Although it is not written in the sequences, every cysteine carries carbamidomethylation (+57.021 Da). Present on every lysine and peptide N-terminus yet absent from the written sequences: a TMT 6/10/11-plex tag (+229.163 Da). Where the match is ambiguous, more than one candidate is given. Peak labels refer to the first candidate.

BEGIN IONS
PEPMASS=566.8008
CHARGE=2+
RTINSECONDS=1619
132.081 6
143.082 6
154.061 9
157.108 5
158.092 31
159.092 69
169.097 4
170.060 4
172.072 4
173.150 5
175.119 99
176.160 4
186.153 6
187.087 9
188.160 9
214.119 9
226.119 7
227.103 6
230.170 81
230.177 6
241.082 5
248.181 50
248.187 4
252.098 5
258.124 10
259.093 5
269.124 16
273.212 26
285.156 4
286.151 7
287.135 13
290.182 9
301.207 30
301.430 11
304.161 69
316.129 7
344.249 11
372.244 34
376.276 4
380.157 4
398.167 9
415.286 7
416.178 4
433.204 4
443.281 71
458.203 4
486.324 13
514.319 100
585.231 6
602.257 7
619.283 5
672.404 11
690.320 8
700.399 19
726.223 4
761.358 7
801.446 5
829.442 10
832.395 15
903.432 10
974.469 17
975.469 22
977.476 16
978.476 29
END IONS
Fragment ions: 143.082 = int(AA), 157.108 = y1-18, 158.092 = y1-17, 159.092 = imm W, 175.119 = y1, 214.119 = int(AAA), 230.170 = whole tag, 241.082 = int(EE-18), 258.124 = int(AW), 259.093 = int(EE), 273.212 = a1, 286.151 = y2-18, 287.135 = y2-17, 301.207 = b1, 304.161 = y2, 316.129 = int(WE), 344.249 = a2, 372.244 = b2, 415.286 = a3, 416.178 = y3-17, 433.204 = y3, 443.281 = b3, 458.203 = int(AAWE), 486.324 = a4, 514.319 = b4, 602.257 = y4-17, 619.283 = y4, 672.404 = a5, 690.320 = y5, 700.399 = b5, 761.358 = y6, 801.446 = a6, 829.442 = b6, 832.395 = y7
First choice: AAAAWEER
Probability: 99%
Modifications: only the fixed ones; Molecular formula: C47[13C]4H78N13[15N]O15; Intensity explained: 73%; Taxon: Mus musculus

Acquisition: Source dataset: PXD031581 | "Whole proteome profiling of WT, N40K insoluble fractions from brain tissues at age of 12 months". Sampled organism(s): Mus musculus. Recorded for this sample: run type: fraction series; material: hippocampus; time: 12 months of age; extract: RIPA-insoluble fraction (8 M urea, 2% SDS); tmt mix: wild type and N40K transgenic; fraction: 30. Proteolysis was carried out with trypsin. Spectra from Q Exactive HF, fragmentation method HCD.